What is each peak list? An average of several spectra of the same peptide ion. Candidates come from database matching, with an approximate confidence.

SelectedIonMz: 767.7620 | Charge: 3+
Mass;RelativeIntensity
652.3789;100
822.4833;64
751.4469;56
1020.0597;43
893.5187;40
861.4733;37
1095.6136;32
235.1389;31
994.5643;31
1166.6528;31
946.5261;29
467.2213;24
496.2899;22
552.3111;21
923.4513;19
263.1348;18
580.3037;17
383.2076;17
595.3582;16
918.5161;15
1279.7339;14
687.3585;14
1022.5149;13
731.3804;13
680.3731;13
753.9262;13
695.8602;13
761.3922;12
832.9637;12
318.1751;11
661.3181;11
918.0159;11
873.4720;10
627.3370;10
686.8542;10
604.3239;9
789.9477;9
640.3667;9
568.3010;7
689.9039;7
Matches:
* YVFGLGSAQVLATTAAVGVIAHR (0.99)
Mods: none
Formula: C105H169N29O29
Theoretical neutral mass: 2300.2641 Da
Explained intensity: 87%
Cleavages seen: 18 of 22
Residues the ladder does not order: Y1-V2, S7-A8, A21-R23
Identified fragments: 235.1389 [a2]; 263.1348 [b2]; 318.1751 [int. FGL]; 383.2076 [y3]; 467.2213 [b4]; 496.2899 [y4]; 552.3111 [a5]; 580.3037 [b5]; 595.3582 [y5]; 640.3667 [y13++]; 652.3789 [y6]; 680.3731 [y21+++]; 689.9039 [y14++]; 751.4469 [y7]; 753.9262 [y15++]; 822.4833 [y8]; 832.9637 [y17++]; 861.4733 [y18++]; 893.5187 [y9]; 918.0159 [y19++]; 918.5161 [y19++ isotope]; 923.4513 [b9]; 946.5261 [y20++]; 994.5643 [y10]; 1020.0597 [y21++]; 1022.5149 [b10]; 1095.6136 [y11]; 1166.6528 [y12]; 1279.7339 [y13]

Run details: The sample was prepared from Zea mays. Fragment ions were generated by CID.